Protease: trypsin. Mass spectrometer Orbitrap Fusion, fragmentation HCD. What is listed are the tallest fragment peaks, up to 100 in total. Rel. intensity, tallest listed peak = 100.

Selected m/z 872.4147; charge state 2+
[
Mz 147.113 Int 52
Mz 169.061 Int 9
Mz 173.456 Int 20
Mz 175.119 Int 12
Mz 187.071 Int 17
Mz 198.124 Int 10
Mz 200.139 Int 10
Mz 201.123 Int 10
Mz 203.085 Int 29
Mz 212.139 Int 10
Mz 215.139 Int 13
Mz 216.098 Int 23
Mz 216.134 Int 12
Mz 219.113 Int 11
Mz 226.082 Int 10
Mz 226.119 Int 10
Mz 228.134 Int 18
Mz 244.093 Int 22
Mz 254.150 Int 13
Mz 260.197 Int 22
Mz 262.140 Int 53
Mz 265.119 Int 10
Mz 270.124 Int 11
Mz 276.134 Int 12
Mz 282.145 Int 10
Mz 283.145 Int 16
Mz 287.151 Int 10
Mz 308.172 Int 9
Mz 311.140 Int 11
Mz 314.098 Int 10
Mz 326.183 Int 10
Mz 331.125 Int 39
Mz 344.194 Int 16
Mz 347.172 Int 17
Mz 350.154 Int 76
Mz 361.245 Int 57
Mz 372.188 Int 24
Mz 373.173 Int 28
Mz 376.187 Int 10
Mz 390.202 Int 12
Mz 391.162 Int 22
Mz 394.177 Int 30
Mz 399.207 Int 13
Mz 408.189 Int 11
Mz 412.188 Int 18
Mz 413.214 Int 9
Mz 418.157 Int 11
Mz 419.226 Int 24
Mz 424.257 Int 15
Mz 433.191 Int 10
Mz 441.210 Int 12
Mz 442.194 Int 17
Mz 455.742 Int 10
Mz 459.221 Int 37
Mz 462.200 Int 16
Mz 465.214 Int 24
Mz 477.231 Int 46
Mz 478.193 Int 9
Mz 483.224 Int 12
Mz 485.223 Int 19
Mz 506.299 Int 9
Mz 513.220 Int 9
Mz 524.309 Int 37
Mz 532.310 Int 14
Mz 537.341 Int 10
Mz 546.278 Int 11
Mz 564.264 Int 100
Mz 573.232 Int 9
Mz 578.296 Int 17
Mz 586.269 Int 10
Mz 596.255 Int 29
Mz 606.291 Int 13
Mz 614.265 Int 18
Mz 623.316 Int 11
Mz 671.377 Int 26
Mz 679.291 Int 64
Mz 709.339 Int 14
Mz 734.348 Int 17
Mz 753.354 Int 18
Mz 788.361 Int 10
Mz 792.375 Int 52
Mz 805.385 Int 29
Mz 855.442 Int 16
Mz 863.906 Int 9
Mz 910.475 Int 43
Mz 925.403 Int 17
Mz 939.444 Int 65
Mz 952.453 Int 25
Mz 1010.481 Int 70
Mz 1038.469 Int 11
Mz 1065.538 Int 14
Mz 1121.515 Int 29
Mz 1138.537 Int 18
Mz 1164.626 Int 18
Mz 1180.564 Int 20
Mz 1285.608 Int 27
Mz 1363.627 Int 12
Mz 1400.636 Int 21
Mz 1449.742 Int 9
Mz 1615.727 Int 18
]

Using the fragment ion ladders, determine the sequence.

Precursor neutral mass is 1742.815 Da (m/z 872.4147, charge state 2+).

y series, C-terminal residue first, counted from water plus a proton (19.018):
y1 147.113: +128.095 = K
y2 262.140: +115.027 = D
y3 390.202: +128.062 = Q
y4 477.231: +87.029 = S
y5 564.264: +87.033 = S
y6 679.291: +115.027 = a mass that would fit D
y7 792.375: +113.084 = L/I
y8 939.444: +147.069 = F
y9 1010.481: +71.037 = A
y10 1138.537: +128.056 = Q
y11 1285.608: +147.071 = F
y12 1400.636: +115.028 = D
y14 1615.727: +215.091 = a gap that could be N + T, or Q + S
From the last y ion to the intact peptide (MH+): 128.10 = K

In the b series, reading runs from the N-terminus and begins at a proton (1.007):
b2 216.134: +215.127 = a gap that could be K + S
b3 344.194: +128.060 = Q
b4 459.221: +115.027 = D
b5 606.291: +147.070 = F
b6 734.348: +128.057 = Q
b7 805.385: +71.037 = A
b8 952.453: +147.068 = F
b9 1065.538: +113.085 = L/I
b10 1180.564: +115.026 = a mass that would fit D

Joining the ladders at b 216.134 and y 1615.727: 87.03 = S

The steps fix KSQDFQAFL[115.026 Da]SSQDK, where a mass stands for residues that they leave open. Leu and Ile weigh the same, so both are written L.

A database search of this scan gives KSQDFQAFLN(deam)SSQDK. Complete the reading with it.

The gap of 115.026 is N(deam), calculated 115.027.
Calculated mass 1742.811 Da; observed 1742.815 Da.

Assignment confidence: high
Labelled peaks: 147.11 is y1, 198.12 is b2-H2O, 216.10 is internal SQ, 216.13 is b2, 219.11 is internal AF, 244.09 is internal QD, 262.14 is y2, 276.13 is internal FQ, 326.18 is b3-H2O, 331.13 is internal SQD, 344.19 is b3, 347.17 is internal FQA, 372.19 is y3-H2O, 373.17 is y3-NH3, 376.19 is internal FLN(deam), 390.20 is y3, 391.16 is internal QDF, 418.16 is internal N(deam)SSQ, 441.21 is b4-H2O, 442.19 is b4-NH3, 459.22 is b4, 462.20 is internal DFQA, 477.23 is y4, 478.19 is internal SQDF, 564.26 is y5, 578.30 is a5, 606.29 is b5, 679.29 is y6, 734.35 is b6, 788.36 is b7-NH3, 792.38 is y7, 805.39 is b7, 863.91 is parent-NH3²⁺, 939.44 is y8, 952.45 is b8, 1010.48 is y9, 1065.54 is b9, 1121.52 is y10-NH3, 1138.54 is y10, 1180.56 is b10, 1285.61 is y11, 1400.64 is y12, 1615.73 is y14